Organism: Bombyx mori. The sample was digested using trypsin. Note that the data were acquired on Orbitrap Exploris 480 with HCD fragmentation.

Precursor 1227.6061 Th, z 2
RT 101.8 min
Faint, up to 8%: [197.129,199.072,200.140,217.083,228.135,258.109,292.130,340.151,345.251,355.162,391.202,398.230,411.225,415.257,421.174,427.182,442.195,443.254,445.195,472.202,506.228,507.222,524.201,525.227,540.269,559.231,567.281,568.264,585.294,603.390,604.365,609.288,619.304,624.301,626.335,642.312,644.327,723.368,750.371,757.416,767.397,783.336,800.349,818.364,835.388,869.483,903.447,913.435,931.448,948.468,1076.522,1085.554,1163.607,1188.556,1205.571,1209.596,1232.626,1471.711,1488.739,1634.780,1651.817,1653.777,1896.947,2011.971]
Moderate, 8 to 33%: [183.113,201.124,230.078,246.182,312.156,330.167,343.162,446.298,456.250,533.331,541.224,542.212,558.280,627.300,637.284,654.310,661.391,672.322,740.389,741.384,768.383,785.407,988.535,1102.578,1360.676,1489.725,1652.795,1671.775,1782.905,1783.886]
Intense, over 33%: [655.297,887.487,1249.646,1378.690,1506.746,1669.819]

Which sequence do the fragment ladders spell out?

With a charge of 2+, the precursor at m/z 1227.6061 amounts to 2453.198 Da as a neutral molecule.

y series from the C-terminal end, starting value H2O + H+ (19.018):
y2 246.182: +227.164 = a gap, perhaps K + V
y3 345.251: +99.069 = V
y4 446.298: +101.047 = T
y5 533.331: +87.033 = S
y6 604.365: +71.034 = A
y7 661.391: +57.026 = G
y9 887.487: +226.096 = a gap, perhaps E + P
y10 988.535: +101.048 = T
y11 1102.578: +114.043 = N
y12 1249.646: +147.068 = F
y13 1378.690: +129.044 = E
y14 1506.746: +128.056 = Q
y15 1669.819: +163.073 = Y
y16 1782.905: +113.086 = L/I
y17 1896.947: +114.042 = N
y18 2011.971: +115.024 = D
Step from the last y ion to MH+: 442.23 = an unassigned stretch

Starting from a proton (1.007), the b series reads from the N-terminus:
b2 201.124: +200.117 = a gap, perhaps L/I + S, or T + V
b3 330.167: +129.043 = E
b4 443.254: +113.087 = L/I
b5 558.280: +115.026 = D
b6 672.322: +114.042 = N
b7 785.407: +113.085 = L/I
b8 948.468: +163.061 = Y
b9 1076.522: +128.054 = Q
b10 1205.571: +129.049 = E

That gives {200.117}ELDNLYQEFNT{226.096}GASTV{227.164}; these steps do not settle the rest. L stands for leucine or isoleucine, which have the same mass.

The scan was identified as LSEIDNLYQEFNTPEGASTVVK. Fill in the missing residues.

200.117 Da is LS, whose residues add up to 200.116.
226.096 Da is PE, whose residues add up to 226.095.
227.164 Da is VK, whose residues add up to 227.163.
Its calculated mass is 2453.196 Da, and the precursor gives 2453.198.

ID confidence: very high
Assignments:
m/z 246.182: y2
m/z 345.251: y3
m/z 446.298: y4
m/z 533.331: y5
m/z 604.365: y6
m/z 661.391: y7
m/z 887.487: y9
m/z 988.535: y10
m/z 1102.578: y11
m/z 1249.646: y12
m/z 1378.690: y13
m/z 1506.746: y14
m/z 1669.819: y15
m/z 1782.905: y16
m/z 1896.947: y17
m/z 2011.971: y18
m/z 201.124: b2
m/z 330.167: b3
m/z 443.254: b4
m/z 558.280: b5
m/z 672.322: b6
m/z 785.407: b7
m/z 948.468: b8
m/z 1076.522: b9
m/z 1205.571: b10
m/z 869.483: y9-H2O
m/z 1085.554: y11-NH3
m/z 1232.626: y12-NH3
m/z 1360.676: y13-H2O
m/z 1488.739: y14-H2O
m/z 1489.725: y14-NH3
m/z 1651.817: y15-H2O
m/z 1652.795: y15-NH3
m/z 183.113: b2-H2O
m/z 312.156: b3-H2O
m/z 540.269: b5-H2O
m/z 654.310: b6-H2O
m/z 655.297: b6-NH3
m/z 767.397: b7-H2O
m/z 768.383: b7-NH3
m/z 931.448: b8-NH3
m/z 1188.556: b10-NH3
m/z 415.257: a4
m/z 644.327: a6
m/z 757.416: a7
m/z 199.072: int(SE-H2O)
m/z 200.140: int(NL-CO)
m/z 217.083: int(SE)
m/z 228.135: int(NL)
m/z 230.078: int(DN)
m/z 258.109: int(QE)
m/z 292.130: int(YQ)
m/z 343.162: int(IDN)
m/z 355.162: int(PEGA)
m/z 391.202: int(NLY)
m/z 421.174: int(YQE)
m/z 442.195: int(NTPE)
m/z 445.195: int(SEID)
m/z 456.250: int(IDNL)
m/z 472.202: int(EIDN)
m/z 506.228: int(DNLY)